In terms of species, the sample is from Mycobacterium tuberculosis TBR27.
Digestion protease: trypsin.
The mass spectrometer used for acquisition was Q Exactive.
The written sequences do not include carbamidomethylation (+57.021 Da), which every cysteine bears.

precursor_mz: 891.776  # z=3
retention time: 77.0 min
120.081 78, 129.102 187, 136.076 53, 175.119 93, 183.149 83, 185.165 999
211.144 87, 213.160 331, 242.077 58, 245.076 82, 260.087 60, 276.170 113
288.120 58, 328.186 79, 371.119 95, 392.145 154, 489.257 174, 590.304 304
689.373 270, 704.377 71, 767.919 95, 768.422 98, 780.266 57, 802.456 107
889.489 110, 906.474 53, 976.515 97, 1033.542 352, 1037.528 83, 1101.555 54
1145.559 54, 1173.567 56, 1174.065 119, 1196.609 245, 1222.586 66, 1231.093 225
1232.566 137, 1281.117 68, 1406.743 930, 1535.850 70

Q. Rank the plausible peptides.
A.
1. IVDGSEFDEFKPLYGSSLVTGWAR, probability 0.99

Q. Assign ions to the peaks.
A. 120.081 is immonium F | 136.076 is immonium Y | 175.119 is y1 | 183.149 is internal PL-CO | 185.165 is a2 | 211.144 is internal PL | 213.160 is b2 | 242.077 is internal DGS-H2O | 245.076 is internal DE | 260.087 is internal DGS | 276.170 is internal FK | 328.186 is b3 | 392.145 is internal EFD | 489.257 is y4 | 590.304 is y5 | 689.373 is y6 | 767.919 is y14++ | 768.422 is y14++ isotope | 802.456 is y7 | 889.489 is y8 | 976.515 is y9 | 1033.542 is y10 | 1101.555 is y19++ | 1173.567 is y21++ | 1174.065 is y21++ isotope | 1196.609 is y11 | 1231.093 is y22++ | 1406.743 is y13

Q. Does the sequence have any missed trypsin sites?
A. Missed cleavages: none.

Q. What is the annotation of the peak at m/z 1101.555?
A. At m/z 1101.555: y19++, corresponding to the last 19 residues (EFDEFKPLYGSSLVTGWAR), charge 2+.

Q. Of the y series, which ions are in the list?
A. y1, y4, y5, y6, y7, y8, y9, y10, y11, y13, y14, y19, y21 and y22.